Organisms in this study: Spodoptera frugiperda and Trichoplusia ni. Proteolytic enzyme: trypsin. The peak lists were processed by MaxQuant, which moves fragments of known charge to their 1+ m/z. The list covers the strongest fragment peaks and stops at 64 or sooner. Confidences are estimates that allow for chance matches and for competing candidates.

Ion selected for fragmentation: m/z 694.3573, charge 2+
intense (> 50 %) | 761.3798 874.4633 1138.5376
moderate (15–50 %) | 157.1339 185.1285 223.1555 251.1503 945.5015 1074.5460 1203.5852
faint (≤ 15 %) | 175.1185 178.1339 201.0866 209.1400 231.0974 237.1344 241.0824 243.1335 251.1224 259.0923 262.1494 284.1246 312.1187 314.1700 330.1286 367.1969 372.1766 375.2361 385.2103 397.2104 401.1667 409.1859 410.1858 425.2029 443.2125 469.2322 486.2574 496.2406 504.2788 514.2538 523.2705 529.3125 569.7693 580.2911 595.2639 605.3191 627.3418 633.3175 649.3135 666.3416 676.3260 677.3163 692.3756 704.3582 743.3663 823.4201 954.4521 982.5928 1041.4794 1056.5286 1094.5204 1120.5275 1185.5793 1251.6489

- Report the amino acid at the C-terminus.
  R = arginine.

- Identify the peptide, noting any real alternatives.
  ALEEAIGAEELSR
Assignment confidence: high
Competing matches: none in contention

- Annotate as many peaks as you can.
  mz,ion
175.1185,y1
262.1494,y2
375.2361,y3
504.2788,y4
633.3175,y5
704.3582,y6
761.3798,y7
874.4633,y8
945.5015,y9
1074.5460,y10
1203.5852,y11
185.1285,b2
314.1700,b3
443.2125,b4
514.2538,b5
627.3418,b6
743.3663,y7-H2O
1056.5286,y10-H2O
1185.5793,y11-H2O
425.2029,b4-H2O
496.2406,b5-H2O
666.3416,b7-H2O
157.1339,a2
486.2574,a5
201.0866,internal EA
231.0974,internal EE-CO
241.0824,internal EE-H2O
243.1335,internal LE
259.0923,internal EE
312.1187,internal EEA-H2O
330.1286,internal EEA
372.1766,internal LEE

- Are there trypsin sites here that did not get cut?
  No site was missed.

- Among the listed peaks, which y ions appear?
  y1, y2, y3, y4, y5, y6, y7, y8, y9, y10 and y11.